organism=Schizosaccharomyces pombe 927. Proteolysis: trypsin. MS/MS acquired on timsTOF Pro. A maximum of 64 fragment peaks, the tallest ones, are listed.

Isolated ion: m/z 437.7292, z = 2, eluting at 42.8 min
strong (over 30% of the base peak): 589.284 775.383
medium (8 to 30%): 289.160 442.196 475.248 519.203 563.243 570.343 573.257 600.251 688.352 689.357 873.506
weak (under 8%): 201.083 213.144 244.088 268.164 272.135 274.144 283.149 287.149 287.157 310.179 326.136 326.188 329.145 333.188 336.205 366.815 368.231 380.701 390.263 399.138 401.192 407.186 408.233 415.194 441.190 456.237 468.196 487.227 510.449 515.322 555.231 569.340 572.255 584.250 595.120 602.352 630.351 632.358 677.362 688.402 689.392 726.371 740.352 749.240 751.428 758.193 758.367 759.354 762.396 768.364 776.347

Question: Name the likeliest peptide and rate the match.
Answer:
1. VSVNWNR [99%]

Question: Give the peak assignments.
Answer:
mz,ion
775.383,y6
589.284,y4
688.352,y5
289.160,y2
572.255,y4-NH3
487.227,internal-SVNW
268.164,b3-H2O
272.135,y2-NH3

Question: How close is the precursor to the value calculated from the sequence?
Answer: The theoretical value, m/z 437.7301, yields a relative error of -2.1 ppm.

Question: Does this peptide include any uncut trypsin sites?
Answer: None present.

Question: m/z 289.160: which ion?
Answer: m/z 289.160 is identified as y2, representing the last 2 residues (NR), charge 1+.